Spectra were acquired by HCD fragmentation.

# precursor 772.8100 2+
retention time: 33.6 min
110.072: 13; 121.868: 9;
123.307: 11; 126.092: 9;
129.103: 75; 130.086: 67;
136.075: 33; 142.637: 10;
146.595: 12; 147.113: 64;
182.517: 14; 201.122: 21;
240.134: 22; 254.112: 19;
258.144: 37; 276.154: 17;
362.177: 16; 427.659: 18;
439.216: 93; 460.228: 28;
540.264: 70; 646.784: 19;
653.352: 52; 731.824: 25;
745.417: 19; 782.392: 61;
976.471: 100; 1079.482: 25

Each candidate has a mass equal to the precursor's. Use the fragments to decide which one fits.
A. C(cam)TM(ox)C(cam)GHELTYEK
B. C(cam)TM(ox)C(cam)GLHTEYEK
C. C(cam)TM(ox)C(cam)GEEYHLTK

A fits best.

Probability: 0.99
Fragment ions: Imm-H = 110.07, y1-H2O = 129.10, y1-NH3 = 130.09, Imm-Y = 136.08, y1 = 147.11, y2-H2O = 258.14, y2 = 276.15, y3 = 439.22, y7^2 = 460.23, y4 = 540.26, y5 = 653.35, y6 = 782.39, y8 = 976.47